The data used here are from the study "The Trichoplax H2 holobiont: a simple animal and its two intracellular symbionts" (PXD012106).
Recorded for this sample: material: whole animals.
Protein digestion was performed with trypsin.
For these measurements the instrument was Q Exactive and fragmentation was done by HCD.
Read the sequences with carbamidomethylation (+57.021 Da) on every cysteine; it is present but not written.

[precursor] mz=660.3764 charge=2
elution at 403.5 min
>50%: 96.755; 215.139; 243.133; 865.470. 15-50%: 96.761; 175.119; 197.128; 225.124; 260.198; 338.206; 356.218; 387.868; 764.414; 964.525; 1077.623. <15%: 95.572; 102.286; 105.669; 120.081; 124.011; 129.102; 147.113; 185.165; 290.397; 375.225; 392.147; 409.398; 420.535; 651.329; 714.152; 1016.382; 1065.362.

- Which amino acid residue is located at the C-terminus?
  K (lysine).

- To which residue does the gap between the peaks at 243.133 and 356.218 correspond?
  Difference 113.085, in line with leucine or isoleucine (L/I) (residue mass 113.084).

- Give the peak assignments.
  y1 +K (147.113) | y2 +I (260.198) | y3 +D (375.225) | y5 +FE (651.329) | y6 +L (764.414) | y7 +T (865.470) | y8 +V (964.525) | y9 +L (1077.623) | b2 +EL (243.133) | b3 +L (356.218) | y1-H2O (129.102) | b2-H2O (225.124) | b3-H2O (338.206) | a2 (215.139) | int. FED (392.147) | imm F (120.081)

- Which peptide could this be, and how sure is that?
  ELLVTLFEDIK
Estimated probability: 0.99

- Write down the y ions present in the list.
  y1, y2, y3, y5, y6, y7, y8 and y9.

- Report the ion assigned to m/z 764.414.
  Identity of m/z 764.414: y6 - the last 6 residues (LFEDIK), charge 1+.

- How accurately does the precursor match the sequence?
  We calculate m/z 660.3765, so the error is -0.1 ppm.